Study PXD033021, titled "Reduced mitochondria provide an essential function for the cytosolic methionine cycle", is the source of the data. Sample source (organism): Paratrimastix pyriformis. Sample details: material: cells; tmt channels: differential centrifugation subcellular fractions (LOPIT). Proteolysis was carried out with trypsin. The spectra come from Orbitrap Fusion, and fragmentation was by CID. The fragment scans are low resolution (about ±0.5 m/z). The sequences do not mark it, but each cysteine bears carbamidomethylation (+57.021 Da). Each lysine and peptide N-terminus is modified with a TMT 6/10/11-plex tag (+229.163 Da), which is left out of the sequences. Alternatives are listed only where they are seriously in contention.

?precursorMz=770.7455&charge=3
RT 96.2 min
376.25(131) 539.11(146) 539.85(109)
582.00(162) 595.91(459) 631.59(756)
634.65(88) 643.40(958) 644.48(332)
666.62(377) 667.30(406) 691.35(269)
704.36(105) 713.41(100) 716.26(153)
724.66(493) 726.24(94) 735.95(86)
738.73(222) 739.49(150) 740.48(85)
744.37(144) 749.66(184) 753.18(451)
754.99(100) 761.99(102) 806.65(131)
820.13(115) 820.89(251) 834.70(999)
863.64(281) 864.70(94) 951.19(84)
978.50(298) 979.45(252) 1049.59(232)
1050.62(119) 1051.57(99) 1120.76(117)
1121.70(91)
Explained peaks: 376.25 y(1) +K, 643.40 y(4) +PGL, 978.50 y(7) +N[+0.9840]GY, 1049.59 y(8) +A, 691.35 y(11)^2 +M[+15.9949]LA, 744.37 b(4), 595.91 b(8)^2, 631.59 b(9)^2 +A, 667.30 b(10)^2 +A, 724.66 b(11)^2 +N[+0.9840], 753.18 b(12)^2 +G, 834.70 b(13)^2 +Y, 644.48 y(4) isotope, 1050.62 y(8) isotope
Candidates, best first:
  IYTHGEM[+15.9949]LAAN[+0.9840]GYPGLK (98%)
Mods: oxidation on M7 and deamidation on N11; Molecular formula: C99[13C]8H166N22[15N]2O30S; Calculated monoisotopic mass: 2309.2132 Da; Error: +0.7 ppm; Bond coverage: 9 of 16; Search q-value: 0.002; From protein: Hydroxylamine reductase (PAPYR_8970, A0ABQ8U9F8); Protein's organism: Paratrimastix pyriformis; Order not fixed by the main ion series: I1-H4, G5-E6, M7-L8, P14-L16